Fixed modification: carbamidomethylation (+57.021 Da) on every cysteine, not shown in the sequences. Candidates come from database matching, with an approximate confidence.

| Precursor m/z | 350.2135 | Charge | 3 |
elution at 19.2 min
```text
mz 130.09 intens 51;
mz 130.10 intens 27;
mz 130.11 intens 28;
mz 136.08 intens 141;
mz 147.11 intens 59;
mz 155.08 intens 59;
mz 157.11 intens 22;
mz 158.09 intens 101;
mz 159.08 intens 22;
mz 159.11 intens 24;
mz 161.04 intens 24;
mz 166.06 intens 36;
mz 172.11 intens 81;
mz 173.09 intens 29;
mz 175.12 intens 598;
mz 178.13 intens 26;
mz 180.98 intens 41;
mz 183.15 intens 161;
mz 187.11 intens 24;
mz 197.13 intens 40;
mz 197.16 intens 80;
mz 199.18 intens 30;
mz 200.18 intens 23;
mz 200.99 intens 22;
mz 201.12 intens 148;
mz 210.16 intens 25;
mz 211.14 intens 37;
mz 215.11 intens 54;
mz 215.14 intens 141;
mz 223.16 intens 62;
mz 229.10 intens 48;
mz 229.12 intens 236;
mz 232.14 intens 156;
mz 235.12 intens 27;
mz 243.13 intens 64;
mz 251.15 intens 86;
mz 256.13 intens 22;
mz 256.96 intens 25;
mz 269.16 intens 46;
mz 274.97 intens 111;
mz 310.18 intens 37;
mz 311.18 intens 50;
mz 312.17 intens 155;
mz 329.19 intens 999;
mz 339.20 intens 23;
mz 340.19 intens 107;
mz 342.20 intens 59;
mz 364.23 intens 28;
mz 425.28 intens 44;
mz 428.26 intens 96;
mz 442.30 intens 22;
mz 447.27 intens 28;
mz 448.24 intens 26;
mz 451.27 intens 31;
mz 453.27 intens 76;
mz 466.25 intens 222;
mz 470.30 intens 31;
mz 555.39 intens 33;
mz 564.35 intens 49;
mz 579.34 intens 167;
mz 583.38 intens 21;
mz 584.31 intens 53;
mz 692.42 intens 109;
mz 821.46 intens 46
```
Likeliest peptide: KVEILHPGR, very high
Modified residues: none | Matched intensity: 72% | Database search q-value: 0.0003 | Organism: Equus caballus | Order taken from the database: K1-V2
Matched peaks:
175.12 y1
232.14 y2
329.19 y3
466.25 y4
579.34 y5
692.42 y6
821.46 y7
470.30 b4
583.38 b5
157.11 y1-H2O
158.09 y1-NH3
215.11 y2-NH3
311.18 y3-H2O
312.17 y3-NH3
448.24 y4-H2O
210.16 b2-H2O
211.14 b2-NH3
339.20 b3-H2O
340.19 b3-NH3
453.27 b4-NH3
200.18 a2
442.30 a4
555.39 a5
155.08 internal PG
201.12 internal VE-CO
215.14 internal EI-CO
223.16 internal LH-CO
229.12 internal VE
235.12 internal HP
243.13 internal EI
251.15 internal LH
342.20 internal VEI
364.23 internal ILH

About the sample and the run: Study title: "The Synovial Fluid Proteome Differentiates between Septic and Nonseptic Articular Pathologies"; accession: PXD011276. Sample organism: Equus caballus. Recorded for this sample: material: synovial fluid; health: healthy; collection: post mortem, abattoir; extract: ProteoMiner low-abundance protein enrichment, on-bead tryptic digest. The proteins were cleaved with trypsin. Acquired on Q Exactive.